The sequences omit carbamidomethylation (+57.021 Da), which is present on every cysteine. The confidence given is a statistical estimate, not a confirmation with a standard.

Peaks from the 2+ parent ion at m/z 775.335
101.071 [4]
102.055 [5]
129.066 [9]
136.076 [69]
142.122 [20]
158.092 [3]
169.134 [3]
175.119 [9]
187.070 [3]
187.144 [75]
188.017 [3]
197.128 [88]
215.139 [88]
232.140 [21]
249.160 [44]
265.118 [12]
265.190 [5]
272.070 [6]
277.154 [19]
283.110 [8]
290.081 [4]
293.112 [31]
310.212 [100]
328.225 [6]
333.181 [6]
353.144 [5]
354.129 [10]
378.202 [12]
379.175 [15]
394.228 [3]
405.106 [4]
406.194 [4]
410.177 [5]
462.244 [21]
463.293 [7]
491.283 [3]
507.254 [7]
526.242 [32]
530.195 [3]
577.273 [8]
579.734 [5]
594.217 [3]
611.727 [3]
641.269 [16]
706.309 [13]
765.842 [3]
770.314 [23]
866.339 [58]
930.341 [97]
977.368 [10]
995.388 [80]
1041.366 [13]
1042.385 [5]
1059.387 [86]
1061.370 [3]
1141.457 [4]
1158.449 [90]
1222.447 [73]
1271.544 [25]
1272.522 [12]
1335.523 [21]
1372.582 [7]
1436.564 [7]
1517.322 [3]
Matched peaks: 102.055 (Imm-E), 136.076 (Imm-Y), 158.092 (y1-NH3), 175.119 (y1), 187.144 (a2), 197.128 (b2-H2O), 215.139 (b2), 232.140 (y2), 249.160 (internal LY-CO), 265.118 (internal YE-CO), 272.070 (internal EC-H2O), 277.154 (internal LY), 290.081 (internal EC), 293.112 (internal YE), 310.212 (b3-H2O), 328.225 (b3), 378.202 (internal TLY), 379.175 (y3), 405.106 (internal CED), 406.194 (internal LYE), 462.244 (y4-CH4SO), 463.293 (a4), 491.283 (b4), 526.242 (y4), 530.195 (y8++), 577.273 (y5-CH4SO), 611.727 (y9++), 641.269 (y5), 706.309 (y6-CH4SO), 770.314 (y6), 866.339 (y7-CH4SO), 930.341 (y7), 995.388 (y8-CH4SO), 1041.366 (y8-H2O), 1059.387 (y8), 1158.449 (y9-CH4SO), 1222.447 (y9), 1335.523 (y10), 1372.582 (y11-CH4SO)
Candidates:
* ITLYECEDFM[+15.9949]GR [99%]
Modified residues: oxidation on M10
Molecular formula: C66H100N16O23S2
Theoretical neutral mass: 1548.6589 Da
Share of listed intensity explained: 88%
Backbone bonds with an ion: 10 of 11
Order not fixed by the main ion series: I1-T2

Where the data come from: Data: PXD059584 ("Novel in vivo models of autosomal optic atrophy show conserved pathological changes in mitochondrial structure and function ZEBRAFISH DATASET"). The sample material stems from Danio rerio. Experimental condition: material: larval heads. The proteins had been digested by trypsin. Which instrument? Q Exactive. Charge deconvolution was applied to those fragments whose charge was readable.